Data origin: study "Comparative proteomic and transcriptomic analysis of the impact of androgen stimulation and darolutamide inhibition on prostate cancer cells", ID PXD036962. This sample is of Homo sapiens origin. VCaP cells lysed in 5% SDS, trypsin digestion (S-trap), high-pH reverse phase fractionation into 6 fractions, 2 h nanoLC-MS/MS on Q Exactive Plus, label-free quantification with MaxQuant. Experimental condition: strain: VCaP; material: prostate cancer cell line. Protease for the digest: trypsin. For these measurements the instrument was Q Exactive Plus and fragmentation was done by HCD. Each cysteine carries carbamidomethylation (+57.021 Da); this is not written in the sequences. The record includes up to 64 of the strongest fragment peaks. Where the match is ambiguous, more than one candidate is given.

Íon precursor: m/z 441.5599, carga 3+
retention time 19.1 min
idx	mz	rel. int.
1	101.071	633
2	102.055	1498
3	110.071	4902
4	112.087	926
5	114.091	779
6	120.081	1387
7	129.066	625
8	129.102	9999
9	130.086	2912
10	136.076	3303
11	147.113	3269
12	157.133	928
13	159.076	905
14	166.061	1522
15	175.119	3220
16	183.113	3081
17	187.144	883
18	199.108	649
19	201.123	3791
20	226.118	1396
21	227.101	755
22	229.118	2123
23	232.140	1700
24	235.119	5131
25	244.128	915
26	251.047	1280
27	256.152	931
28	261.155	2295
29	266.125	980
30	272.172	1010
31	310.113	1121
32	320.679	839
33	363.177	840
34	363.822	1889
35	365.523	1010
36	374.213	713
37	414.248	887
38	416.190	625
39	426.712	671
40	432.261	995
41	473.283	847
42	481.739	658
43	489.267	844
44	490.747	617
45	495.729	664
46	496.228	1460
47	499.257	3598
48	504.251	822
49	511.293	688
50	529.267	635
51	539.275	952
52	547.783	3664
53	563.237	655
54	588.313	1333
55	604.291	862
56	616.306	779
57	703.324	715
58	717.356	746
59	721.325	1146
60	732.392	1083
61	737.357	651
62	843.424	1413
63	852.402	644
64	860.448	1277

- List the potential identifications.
  LDPHQKDDINK
Match confidence: near certain

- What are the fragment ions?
  y1-H2O	129.102
imm H	110.071
a2	201.123
y9^2+	547.783
y8^2+	499.257
y1	147.113
y1-NH3	130.086
y2	261.155
b2	229.118
y7-NH3	843.424
y7	860.448
int(PHQKDD)	721.325
y6	732.392
y9^3+	365.523
y9-NH3^2+	539.275
y2-NH3	244.128
y5	604.291
y4	489.267
int(PHQ)	363.177
imm Q	101.071
y8-NH3^2+	490.747